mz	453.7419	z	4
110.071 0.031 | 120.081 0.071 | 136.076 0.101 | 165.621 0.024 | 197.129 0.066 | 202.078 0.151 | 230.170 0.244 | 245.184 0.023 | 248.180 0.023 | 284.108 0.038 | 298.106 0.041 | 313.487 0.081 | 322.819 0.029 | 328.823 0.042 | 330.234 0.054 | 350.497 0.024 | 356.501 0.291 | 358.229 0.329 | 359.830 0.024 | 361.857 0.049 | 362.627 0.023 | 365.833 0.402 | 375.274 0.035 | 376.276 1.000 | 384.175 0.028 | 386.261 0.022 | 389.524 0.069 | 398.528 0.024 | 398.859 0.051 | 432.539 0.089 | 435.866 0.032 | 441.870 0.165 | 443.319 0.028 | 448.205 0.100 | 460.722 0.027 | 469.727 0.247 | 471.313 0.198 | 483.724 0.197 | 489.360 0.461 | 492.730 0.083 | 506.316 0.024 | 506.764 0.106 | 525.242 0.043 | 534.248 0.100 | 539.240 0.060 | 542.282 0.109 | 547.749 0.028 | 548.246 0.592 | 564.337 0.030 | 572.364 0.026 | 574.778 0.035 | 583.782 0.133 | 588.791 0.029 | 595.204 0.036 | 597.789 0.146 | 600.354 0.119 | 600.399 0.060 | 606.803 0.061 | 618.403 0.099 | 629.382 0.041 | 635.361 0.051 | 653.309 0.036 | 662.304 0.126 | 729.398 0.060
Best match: none found

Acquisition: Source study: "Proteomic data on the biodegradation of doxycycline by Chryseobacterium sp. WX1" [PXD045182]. Sample source (organism): Chryseobacterium sp. P567. Experimental condition: strain: WX1; material: cells; time: 24 h; medium: doxycycline degradation medium. Peptides were generated by digestion with trypsin. Spectra from Orbitrap Exploris 480, fragmentation method HCD.